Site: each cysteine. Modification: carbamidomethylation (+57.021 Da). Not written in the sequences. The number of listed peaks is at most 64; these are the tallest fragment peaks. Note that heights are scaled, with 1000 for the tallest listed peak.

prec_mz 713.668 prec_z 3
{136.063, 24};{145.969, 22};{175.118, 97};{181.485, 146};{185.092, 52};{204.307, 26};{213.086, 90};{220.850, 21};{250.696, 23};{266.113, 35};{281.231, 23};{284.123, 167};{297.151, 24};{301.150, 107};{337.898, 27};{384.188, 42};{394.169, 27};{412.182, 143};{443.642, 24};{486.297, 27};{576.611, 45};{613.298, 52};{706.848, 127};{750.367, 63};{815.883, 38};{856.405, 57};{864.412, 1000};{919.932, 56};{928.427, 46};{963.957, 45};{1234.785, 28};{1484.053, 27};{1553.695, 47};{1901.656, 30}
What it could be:
1. DPAQPMSPGEATQSGARPADR (90%)
Calculated mass: 2137.9811 Da | Matched intensity: 76% | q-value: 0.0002 | From protein: Myb-binding protein 1A (MYBBP1A, Q9BQG0) | Protein positions: 5-25 | Organism: Homo sapiens
Explained peaks:
- y1, 175.118
- a2, 185.092
- b2, 213.086
- b3-H2O, 266.113
- b3, 284.123
- int ATQ, 301.150
- a4, 384.188
- b4-H2O, 394.169
- b4, 412.182
- y14++, 706.848
- y15++, 750.367
- y16++, 815.883
- y17++, 864.412
- y18-NH3++, 919.932
- y18++, 928.427
- y19++, 963.957

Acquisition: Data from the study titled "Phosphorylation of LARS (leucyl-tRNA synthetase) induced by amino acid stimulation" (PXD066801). Organism of origin: Homo sapiens. Experimental condition: strain: HEK293T; material: cells; genotype: overexpression of FLAG-tagged LARS; extract: anti-FLAG affinity purification, in-gel digest of LARS band. The proteins had been digested by trypsin. The mass spectrometer used for acquisition was Orbitrap Eclipse.